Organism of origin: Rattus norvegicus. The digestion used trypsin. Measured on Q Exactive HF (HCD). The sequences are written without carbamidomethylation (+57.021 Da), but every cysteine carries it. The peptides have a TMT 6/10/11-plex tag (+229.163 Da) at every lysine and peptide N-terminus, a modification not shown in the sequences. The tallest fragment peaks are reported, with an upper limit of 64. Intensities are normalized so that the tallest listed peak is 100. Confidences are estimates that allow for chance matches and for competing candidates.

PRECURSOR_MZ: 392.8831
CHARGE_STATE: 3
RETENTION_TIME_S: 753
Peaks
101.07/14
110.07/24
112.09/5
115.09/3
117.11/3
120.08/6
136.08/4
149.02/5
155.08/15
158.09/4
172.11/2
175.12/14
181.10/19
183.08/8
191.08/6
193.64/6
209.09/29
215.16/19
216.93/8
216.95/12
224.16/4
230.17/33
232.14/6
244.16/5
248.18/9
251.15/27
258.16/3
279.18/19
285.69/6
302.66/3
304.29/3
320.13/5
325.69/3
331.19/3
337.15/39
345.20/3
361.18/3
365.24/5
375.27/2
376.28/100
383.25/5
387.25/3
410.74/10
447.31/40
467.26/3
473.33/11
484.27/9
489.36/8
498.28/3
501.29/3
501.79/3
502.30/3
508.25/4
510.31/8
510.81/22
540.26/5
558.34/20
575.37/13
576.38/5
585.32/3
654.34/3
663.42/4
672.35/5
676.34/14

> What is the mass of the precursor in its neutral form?
1175.627 Da, found by subtracting 1.00728 from the m/z and multiplying the difference by 3.

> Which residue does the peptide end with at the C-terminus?
R, arginine.

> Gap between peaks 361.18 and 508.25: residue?
Between the peaks lies a gap of 147.07, matching phenylalanine (F), for which the residue mass is 147.07.

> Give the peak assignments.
{"175.12": "y1+", "232.14": "y2+", "361.18": "y3+", "181.10": "y3++", "508.25": "y4+", "676.34": "y6+", "193.64": "b1++", "251.15": "b2++", "158.09": "y1-NH3+", "484.27": "b2-NH3+", "112.09": "imm(R-NH3)", "120.08": "imm(F)", "230.17": "whole tag"}

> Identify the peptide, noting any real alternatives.
RDPAFEGR [very strong]

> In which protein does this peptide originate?
Polymeric immunoglobulin receptor (Pigr, P15083), residues 288 to 295.

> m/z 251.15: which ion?
m/z 251.15 represents b2++, namely the first 2 residues (RD), charge 2+.

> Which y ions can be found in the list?
y1, y2, y3, y4 and y6.